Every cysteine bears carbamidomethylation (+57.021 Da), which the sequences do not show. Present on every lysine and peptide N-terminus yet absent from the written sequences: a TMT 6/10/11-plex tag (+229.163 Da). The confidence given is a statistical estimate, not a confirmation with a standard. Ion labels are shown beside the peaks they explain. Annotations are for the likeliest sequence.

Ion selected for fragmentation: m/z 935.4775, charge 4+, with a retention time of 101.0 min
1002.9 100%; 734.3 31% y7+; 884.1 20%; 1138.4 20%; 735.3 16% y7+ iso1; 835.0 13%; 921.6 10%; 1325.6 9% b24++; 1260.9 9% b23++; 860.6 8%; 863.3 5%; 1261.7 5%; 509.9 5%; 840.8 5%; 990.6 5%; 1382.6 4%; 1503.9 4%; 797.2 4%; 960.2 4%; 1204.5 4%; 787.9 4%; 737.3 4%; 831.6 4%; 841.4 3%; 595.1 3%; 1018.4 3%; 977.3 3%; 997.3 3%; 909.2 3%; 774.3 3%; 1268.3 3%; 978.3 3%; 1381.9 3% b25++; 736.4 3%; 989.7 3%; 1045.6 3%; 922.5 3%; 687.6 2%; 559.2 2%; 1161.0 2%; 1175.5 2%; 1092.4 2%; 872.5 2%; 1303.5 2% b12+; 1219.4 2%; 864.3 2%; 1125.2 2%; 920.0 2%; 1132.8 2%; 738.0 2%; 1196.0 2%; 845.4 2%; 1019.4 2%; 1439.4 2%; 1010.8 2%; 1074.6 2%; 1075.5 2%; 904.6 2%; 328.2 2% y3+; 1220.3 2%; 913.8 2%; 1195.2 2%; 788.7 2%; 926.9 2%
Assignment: SGSAADTQAVADAVTYQLGFHSIELNEPPLVHTA (90%)
Mods: only the fixed ones
Calculated monoisotopic mass: 3737.8740 Da
Share of listed intensity explained: 18%
Backbone bonds with an ion: 6 of 33
Taxon: Mus musculus
Neutral mass: 3737.881 Da
Cleavage: one end was not made by the enzyme
Order taken from the database: S1-D12, A13-I23, N26-E27, P28-V31, H32-A34

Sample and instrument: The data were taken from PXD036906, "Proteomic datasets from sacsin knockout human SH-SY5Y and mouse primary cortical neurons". Sample from Mus musculus. Enzymatic digestion was performed using trypsin. For these spectra the fragmentation method was CID. Fragment tolerance: 0.5 m/z.